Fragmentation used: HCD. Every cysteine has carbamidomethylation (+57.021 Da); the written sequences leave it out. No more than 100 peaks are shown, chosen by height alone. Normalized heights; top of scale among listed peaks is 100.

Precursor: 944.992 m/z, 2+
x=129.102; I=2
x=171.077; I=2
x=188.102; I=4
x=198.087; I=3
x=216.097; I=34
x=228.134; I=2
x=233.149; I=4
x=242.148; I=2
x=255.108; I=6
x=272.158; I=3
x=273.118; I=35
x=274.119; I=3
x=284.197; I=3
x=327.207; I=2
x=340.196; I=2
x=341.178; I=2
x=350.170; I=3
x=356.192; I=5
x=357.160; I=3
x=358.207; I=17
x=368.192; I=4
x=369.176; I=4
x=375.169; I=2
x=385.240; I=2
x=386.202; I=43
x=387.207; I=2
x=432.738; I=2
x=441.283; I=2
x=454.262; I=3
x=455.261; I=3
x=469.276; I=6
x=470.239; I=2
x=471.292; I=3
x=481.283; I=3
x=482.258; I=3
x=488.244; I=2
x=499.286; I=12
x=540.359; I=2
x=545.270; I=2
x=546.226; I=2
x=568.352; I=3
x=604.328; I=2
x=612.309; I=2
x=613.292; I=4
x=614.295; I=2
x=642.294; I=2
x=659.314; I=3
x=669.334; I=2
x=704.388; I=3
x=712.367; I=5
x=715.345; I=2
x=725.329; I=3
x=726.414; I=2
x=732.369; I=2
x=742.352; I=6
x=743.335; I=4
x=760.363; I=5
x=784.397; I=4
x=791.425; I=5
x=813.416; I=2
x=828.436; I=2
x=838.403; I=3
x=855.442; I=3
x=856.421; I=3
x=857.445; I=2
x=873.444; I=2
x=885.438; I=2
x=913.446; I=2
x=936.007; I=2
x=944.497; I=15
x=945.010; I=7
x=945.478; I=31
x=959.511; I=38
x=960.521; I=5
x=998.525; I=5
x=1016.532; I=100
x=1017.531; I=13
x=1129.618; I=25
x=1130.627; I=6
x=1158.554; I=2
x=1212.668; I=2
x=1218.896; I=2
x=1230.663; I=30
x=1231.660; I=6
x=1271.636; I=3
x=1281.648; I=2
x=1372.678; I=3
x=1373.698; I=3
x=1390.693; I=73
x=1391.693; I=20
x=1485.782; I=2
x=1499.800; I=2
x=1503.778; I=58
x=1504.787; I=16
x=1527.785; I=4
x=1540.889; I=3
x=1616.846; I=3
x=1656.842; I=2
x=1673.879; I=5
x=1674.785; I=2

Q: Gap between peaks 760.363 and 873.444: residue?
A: The step is 113.081; leucine or isoleucine (L/I) has residue mass 113.084 and matches it.

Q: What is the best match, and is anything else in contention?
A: NTGIICTIGPASRSVETL
Estimated probability: 99%

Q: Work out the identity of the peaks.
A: a2 188.102 | b2-H2O 198.087 | b2 216.097 | y2 233.149 | b3-H2O 255.108 | int(TGI) 272.158 | b3 273.118 | int(IC) 274.119 | int(GII) 284.197 | int(ICT-H2O) 357.160 | a4 358.207 | b4-H2O 368.192 | b4-NH3 369.176 | int(ICT) 375.169 | int(TGII) 385.240 | b4 386.202 | int(IIC) 387.207 | a5 471.292 | b5-NH3 482.258 | b5 499.286 | b6-NH3 642.294 | b6 659.314 | y6 704.388 | a7 732.369 | b7-H2O 742.352 | b7-NH3 743.335 | b7 760.363 | y7 791.425 | y16-H2O²⁺ 828.436 | b8-H2O 855.442 | b8-NH3 856.421 | b8 873.444 | b9-NH3 913.446 | y9 959.511 | y9 iso1 960.521 | y10-H2O 998.525 | y10 1016.532 | y10 iso1 1017.531 | y11 1129.618 | y11 iso1 1130.627 | y12 1230.663 | y12 iso1 1231.660 | y13-H2O 1372.678 | y13 1390.693 | y13 iso1 1391.693 | a15 1499.800 | y14 1503.778 | y14 iso1 1504.787 | b15 1527.785 | y15 1616.846 | b16 1656.842 | y16 1673.879

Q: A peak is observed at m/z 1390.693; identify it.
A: You are looking at y13 at m/z 1390.693, which corresponds to the last 13 residues (CTIGPASRSVETL), charge 1+.

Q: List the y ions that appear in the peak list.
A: y2, y6, y7, y9, y10, y11, y12, y13, y14, y15 and y16.

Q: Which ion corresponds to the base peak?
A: The signal at m/z 1016.532 is annotated y10: the last 10 residues (GPASRSVETL), charge 1+.